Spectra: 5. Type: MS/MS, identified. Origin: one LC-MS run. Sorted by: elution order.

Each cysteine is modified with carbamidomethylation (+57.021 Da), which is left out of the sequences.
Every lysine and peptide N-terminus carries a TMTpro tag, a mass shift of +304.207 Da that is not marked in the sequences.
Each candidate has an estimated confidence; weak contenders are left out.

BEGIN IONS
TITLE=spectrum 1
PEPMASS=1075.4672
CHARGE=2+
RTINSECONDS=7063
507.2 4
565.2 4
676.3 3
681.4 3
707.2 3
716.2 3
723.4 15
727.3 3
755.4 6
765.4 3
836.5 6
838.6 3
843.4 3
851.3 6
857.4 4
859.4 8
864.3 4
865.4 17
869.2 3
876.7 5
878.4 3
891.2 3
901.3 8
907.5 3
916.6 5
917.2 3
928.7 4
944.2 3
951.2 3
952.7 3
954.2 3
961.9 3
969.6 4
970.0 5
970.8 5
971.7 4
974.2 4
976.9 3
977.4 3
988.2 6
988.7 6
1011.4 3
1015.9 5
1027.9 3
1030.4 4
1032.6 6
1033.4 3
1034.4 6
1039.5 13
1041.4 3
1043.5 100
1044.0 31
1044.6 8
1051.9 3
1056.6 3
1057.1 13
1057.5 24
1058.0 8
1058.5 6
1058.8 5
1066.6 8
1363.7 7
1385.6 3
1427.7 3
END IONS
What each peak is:
ion	m/z
y7	723.4
b6	836.5
y5	507.2
b11	1427.7
b5	765.4
b7	907.5
y13	1385.6
b4-H2O	676.3
Sequences that fit:
#1 AACSAAAM[Oxidation]EEDSEASSSR: 0.90
Theoretical neutral mass: 2148.9224 Da
Share of listed intensity explained: 9%
Species: Homo sapiens
Residues the ladder does not order: A1-A5, M8-D11, S12-E13, A14-R18

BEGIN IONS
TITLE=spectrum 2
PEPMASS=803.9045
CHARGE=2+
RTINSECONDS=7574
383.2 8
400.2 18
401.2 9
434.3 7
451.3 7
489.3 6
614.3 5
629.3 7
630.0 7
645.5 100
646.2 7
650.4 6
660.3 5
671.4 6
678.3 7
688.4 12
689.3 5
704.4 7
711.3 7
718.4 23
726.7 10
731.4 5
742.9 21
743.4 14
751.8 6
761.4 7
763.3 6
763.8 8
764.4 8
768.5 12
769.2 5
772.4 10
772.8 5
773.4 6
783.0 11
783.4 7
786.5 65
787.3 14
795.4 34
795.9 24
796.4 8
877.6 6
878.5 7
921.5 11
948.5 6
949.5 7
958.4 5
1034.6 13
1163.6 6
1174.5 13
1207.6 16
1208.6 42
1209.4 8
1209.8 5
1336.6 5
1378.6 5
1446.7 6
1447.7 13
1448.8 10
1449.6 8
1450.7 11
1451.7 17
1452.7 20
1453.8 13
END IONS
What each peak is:
ion	m/z
prec-H2O++	795.4
y3	400.2
b9	1207.6
b4	764.4
y3-NH3	383.2
b1	434.3
b3	650.4
b5	877.6
b6	948.5
Sequences that fit:
#1 ESENLASGDQPR: 0.90
Theoretical neutral mass: 1605.7919 Da
Share of listed intensity explained: 14%
Species: Homo sapiens
Residues the ladder does not order: S2-E3, S7-D9, Q10-R12

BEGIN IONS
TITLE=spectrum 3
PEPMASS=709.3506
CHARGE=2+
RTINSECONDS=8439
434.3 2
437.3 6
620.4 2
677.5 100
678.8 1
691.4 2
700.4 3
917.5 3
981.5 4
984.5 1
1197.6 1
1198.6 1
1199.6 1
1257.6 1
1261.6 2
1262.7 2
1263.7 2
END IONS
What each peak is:
ion	m/z
y3	437.3
b6	981.5
prec-H2O++	700.4
a4	691.4
b3	620.4
b1	434.3
Sequences that fit:
#1 EGEVM[Oxidation]DVYR: 0.90
Theoretical neutral mass: 1416.6880 Da
Share of listed intensity explained: 14%
Species: Homo sapiens
Residues the ladder does not order: G2-E3, V4-D6, V7-R9

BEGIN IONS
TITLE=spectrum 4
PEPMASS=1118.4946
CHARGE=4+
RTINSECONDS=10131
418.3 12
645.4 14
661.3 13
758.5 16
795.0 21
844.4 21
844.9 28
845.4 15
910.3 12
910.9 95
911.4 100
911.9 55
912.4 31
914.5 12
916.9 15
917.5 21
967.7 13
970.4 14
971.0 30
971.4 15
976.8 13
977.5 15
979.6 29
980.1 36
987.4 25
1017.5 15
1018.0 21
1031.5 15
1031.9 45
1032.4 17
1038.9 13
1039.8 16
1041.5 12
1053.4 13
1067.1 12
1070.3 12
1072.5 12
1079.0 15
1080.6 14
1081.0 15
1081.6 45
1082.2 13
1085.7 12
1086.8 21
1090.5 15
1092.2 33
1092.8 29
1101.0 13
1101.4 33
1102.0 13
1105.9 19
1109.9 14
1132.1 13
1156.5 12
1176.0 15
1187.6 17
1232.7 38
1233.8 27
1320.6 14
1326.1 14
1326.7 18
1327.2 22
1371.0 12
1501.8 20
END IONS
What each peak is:
ion	m/z
y16++	910.9
b9	1232.7
b9 isotope	1233.8
b12	1501.8
y19++	1105.9
b5	758.5
b19++	1081.0
b23++	1326.1
b4	645.4
y20++	1156.5
b1	418.3
y25++	1371.0
Sequences that fit:
#1 LGLGIDEDDPTADDTSAAVTEEMPPLEGDDDTSRM[Oxidation]EEVD: 0.85
#2 LGLGIDEDDPTADDTSAAVTEEM[Oxidation]PPLEGDDDTSRMEEVD: 0.05
These differ only in where the modification sits.
Theoretical neutral mass: 4469.9546 Da
Share of listed intensity explained: 21%
Species: Homo sapiens
Residues the ladder does not order: G2-G4, D6-D9, P10-A12, T15-V19, E21-M23, P24-D39

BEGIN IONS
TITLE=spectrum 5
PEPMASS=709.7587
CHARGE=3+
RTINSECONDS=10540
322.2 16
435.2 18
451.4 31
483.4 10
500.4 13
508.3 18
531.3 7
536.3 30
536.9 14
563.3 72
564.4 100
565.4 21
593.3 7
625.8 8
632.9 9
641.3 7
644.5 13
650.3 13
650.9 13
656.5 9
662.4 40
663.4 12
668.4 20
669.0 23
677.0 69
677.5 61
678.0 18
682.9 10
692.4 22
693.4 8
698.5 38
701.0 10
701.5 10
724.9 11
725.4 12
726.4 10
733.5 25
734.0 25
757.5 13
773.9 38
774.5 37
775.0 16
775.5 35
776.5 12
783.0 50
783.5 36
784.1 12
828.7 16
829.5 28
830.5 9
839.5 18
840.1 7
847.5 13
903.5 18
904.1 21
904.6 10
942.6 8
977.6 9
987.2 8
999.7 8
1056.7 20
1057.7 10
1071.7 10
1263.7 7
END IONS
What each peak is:
ion	m/z
y4	563.3
b11++	677.0
b13++	783.0
y5	662.4
b13-H2O++	773.9
y9++	536.3
y7-NH3	829.5
b12++	733.5
b8	1056.7
b15++	903.5
y3	435.2
b5	828.7
y2	322.2
y12++	650.3
b3	644.5
b4 or y6-H2O	757.5
y5 isotope	663.4
b8 isotope	1057.7
y9	1071.7
y7-NH3 isotope	830.5
b16++	977.6
b7	999.7
b6	942.6
b10-H2O	1263.7
y11++	593.3
b2	531.3
Sequences that fit:
#1 LIILANGGPQALVQIM[Oxidation]R: 0.99
Theoretical neutral mass: 2126.2570 Da
Share of listed intensity explained: 43%
Species: Homo sapiens
Residues the ladder does not order: L1-I2, L4-A5, P9-A11

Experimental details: In terms of species, the sample is from Homo sapiens. The digestion used trypsin. Fragmentation technique: CID. Fragment tolerance: 0.5 m/z.